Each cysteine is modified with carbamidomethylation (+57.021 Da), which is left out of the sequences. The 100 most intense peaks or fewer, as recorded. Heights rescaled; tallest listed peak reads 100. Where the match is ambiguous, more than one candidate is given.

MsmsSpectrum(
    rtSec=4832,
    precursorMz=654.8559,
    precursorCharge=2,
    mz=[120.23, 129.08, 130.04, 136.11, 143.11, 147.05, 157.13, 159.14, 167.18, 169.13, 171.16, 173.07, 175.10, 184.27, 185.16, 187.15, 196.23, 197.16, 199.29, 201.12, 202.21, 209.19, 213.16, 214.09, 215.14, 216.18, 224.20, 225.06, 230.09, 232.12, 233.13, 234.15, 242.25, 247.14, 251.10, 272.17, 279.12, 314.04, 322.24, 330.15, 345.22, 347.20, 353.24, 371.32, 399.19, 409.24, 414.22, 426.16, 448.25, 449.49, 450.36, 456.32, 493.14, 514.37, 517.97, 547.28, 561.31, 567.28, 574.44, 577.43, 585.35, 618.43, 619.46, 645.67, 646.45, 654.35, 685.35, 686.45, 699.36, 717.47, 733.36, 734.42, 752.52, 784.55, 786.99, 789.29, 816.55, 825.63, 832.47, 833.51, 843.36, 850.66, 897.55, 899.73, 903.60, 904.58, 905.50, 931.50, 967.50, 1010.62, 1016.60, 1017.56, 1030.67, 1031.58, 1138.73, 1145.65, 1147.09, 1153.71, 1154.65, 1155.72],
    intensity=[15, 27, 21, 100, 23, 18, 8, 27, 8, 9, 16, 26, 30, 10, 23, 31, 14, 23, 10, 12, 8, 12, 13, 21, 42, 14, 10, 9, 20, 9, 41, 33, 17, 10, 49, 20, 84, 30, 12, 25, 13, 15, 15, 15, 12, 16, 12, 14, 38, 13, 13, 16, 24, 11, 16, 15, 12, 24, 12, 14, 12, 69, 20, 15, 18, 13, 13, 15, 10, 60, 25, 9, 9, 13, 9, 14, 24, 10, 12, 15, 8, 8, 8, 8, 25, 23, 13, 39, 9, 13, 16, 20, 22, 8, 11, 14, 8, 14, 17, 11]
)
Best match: YDVDVVGLTLSK - 99%
Theoretical neutral mass: 1307.6973 Da; Precursor mass error: -0.0 ppm; Bonds covered: 10 of 11; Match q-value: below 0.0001; Stretches of unproven order: L10-S11
Peaks accounted for:
mz,ion
279.12,b(2)
618.43,y(6)
717.47,y(7)
251.10,a(2)
931.50,y(9)
448.25,y(4)
129.08,y(1)-H2O
493.14,b(4)
816.55,y(8)
1030.67,y(10)
619.46,y(6) iso1
147.05,y(1)
347.20,y(3)
1145.65,y(11)
561.31,y(5)
1031.58,y(10) iso1
843.36,b(8)-H2O

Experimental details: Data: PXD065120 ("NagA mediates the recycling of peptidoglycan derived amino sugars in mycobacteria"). Sampled organism(s): Mycolicibacterium smegmatis. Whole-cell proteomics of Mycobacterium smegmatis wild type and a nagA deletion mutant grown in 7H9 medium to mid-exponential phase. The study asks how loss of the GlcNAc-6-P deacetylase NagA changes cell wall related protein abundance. The sample: material: whole cells; medium: Middlebrook 7H9; time: mid-exponential phase (OD600 0.8); genotype: wild type. Digestion enzyme: trypsin. The experiment used Orbitrap Fusion as its mass spectrometer. Fragment m/z values are accurate only to about 0.5.